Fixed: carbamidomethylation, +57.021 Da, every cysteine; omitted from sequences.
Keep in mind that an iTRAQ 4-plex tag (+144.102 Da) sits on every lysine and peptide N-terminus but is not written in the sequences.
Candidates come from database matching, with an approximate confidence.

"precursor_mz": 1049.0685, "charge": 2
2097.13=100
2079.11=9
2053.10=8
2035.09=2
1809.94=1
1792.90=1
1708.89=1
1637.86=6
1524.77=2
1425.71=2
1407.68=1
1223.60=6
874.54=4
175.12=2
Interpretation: VSEGTLLNAGDTTVLATIR with a sodium ion in place of a proton (+21.982 Da); the site is not settled
Reliability: tentative
Precursor neutral mass: 2096.122 Da
Ions assigned: y1 = 175.12, y8 = 874.54, b11 = 1223.60, b13 = 1425.71, b14 = 1524.77, b16 = 1708.89, b17 = 1809.94, b13-H2O = 1407.68, b17-NH3 = 1792.90, precursor = 2097.13

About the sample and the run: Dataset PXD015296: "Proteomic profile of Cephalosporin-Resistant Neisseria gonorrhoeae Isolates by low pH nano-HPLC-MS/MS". Taxon: Neisseria gonorrhoeae. Recorded for this sample: material: cells; medium: GC agar; time: 20 h growth; extract: whole-cell lysate, tryptic peptides; itraq channels: reference strain ATCC 49226 (114) and three cephalosporin-resistant clinical isolates (115, 116, 117). Proteolysis was carried out with trypsin. Analysis was carried out on Q Exactive.